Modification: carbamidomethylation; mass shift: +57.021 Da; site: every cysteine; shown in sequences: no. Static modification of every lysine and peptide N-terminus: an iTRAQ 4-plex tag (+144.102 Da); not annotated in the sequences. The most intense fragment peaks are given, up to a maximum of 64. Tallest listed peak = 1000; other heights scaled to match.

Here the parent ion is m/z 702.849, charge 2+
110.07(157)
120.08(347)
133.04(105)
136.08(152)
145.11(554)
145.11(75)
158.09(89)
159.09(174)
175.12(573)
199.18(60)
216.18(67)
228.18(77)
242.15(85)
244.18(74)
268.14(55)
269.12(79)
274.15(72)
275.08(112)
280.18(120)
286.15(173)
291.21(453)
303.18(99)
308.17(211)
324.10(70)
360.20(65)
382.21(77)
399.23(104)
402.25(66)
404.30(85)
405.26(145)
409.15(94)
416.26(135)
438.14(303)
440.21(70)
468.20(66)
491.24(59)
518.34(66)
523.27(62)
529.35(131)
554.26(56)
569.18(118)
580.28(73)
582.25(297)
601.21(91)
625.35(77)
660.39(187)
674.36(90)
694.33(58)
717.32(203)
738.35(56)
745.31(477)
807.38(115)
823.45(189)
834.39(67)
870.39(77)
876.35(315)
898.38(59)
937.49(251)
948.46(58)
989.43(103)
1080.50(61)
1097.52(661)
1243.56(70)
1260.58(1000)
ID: YCNYMILQR
Chance of being right: 99%
Lower-ranked matches: none
PTMs: only the fixed ones; Elemental formula: C59[13C]3H97N16[15N]O16S2; Calculated monoisotopic mass: 1403.6812 Da; Share of listed intensity explained: 59%; Backbone bonds with an ion: 8 of 8; Species: Mus musculus; Measured neutral mass: 1403.683 Da
Ion assignments:
110.07(157) (n/a)
120.08(347) (n/a)
133.04(105) (immonium C(cam))
136.08(152) (immonium Y)
145.11(554) (cleaved tag)
145.11(75) (n/a)
158.09(89) (y1-NH3)
159.09(174) (n/a)
175.12(573) (y1)
199.18(60) (n/a)
216.18(67) (n/a)
228.18(77) (n/a)
242.15(85) (int LQ)
244.18(74) (n/a)
268.14(55) (n/a)
269.12(79) (n/a)
274.15(72) (n/a)
275.08(112) (int CN)
280.18(120) (a1)
286.15(173) (y2-NH3)
291.21(453) (n/a)
303.18(99) (y2)
308.17(211) (b1)
324.10(70) (n/a)
360.20(65) (n/a)
382.21(77) (n/a)
399.23(104) (y3-NH3)
402.25(66) (n/a)
404.30(85) (n/a)
405.26(145) (n/a)
409.15(94) (int NYM)
416.26(135) (y3)
438.14(303) (int CNY)
440.21(70) (a2)
468.20(66) (b2)
491.24(59) (n/a)
518.34(66) (n/a)
523.27(62) (n/a)
529.35(131) (y4)
554.26(56) (n/a)
569.18(118) (int CNYM)
580.28(73) (n/a)
582.25(297) (b3)
601.21(91) (n/a)
625.35(77) (n/a)
660.39(187) (y5)
674.36(90) (n/a)
694.33(58) (precursor-NH3++)
717.32(203) (a4)
738.35(56) (n/a)
745.31(477) (b4)
807.38(115) (n/a)
823.45(189) (y6)
834.39(67) (n/a)
870.39(77) (n/a)
876.35(315) (b5)
898.38(59) (n/a)
937.49(251) (y7)
948.46(58) (n/a)
989.43(103) (b6)
1080.50(61) (y8-NH3)
1097.52(661) (y8)
1243.56(70) (n/a)
1260.58(1000) (n/a)

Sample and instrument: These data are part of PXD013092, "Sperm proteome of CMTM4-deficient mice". The biological material was derived from Mus musculus. Sample conditions: material: sperm; itraq mix: Cmtm4 knockout and wild type. Protease: trypsin. Tandem mass spectra were obtained on Q Exactive.